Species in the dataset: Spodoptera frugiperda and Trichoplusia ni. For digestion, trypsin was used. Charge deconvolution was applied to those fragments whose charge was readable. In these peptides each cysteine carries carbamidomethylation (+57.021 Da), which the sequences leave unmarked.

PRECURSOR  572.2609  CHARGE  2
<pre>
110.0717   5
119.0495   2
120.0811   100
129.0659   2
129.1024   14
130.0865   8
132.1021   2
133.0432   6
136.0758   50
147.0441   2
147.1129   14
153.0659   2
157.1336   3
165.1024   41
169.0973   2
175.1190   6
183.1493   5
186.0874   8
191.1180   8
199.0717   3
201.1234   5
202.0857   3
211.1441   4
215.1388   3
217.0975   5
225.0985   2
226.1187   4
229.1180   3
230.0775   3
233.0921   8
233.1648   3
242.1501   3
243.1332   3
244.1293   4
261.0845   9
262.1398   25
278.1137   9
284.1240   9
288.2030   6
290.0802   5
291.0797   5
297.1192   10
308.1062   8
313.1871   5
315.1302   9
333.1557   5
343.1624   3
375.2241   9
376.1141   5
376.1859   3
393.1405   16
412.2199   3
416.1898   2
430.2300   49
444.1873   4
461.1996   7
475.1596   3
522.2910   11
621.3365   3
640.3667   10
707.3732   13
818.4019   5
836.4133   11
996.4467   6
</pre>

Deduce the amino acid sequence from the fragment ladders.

A precursor at m/z 572.2609 with charge 2+ means a neutral mass of 1142.507 Da.

y fragments, read from the C-terminus, starting with one water and one proton (19.018):
y1 147.1129: +128.0951 = K
y2 262.1398: +115.0269 = D
y3 375.2241: +113.0843 = L/I
y4 522.2910: +147.0669 = F
y6 707.3732: +185.0822 = a gap (could be A + N, or G + Q, in either order)
y7 836.4133: +129.0401 = E
y8 996.4467: +160.0334 = C(+57.02)
From the last y ion up to MH+: 147.07 = F

Putting the steps together: FCE(185.0822 Da)FLDK. This is not a full sequence. Read L as L or I.

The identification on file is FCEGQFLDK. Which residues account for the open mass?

185.0822 Da is GQ, whose residues add up to 185.080.
The peptide's calculated mass is 1142.507 Da.

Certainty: secure, 99%
Annotation: 120.08 F immonium, 262.14 y_2, 129.10 y_1-H2O, 147.11 y_1, 707.37 y_6, 836.41 y_7, 522.29 y_4, 297.12 int(EGQ-H2O), 315.13 int(EGQ), 375.22 y_3, 130.09 y_1-NH3, 308.11 b_2, 133.04 C(cam) immonium, 996.45 y_8, 818.40 y_7-H2O, 333.16 int(GQF), 244.13 y_2-H2O, 475.16 int(CEGQ), 376.19 int(FLD)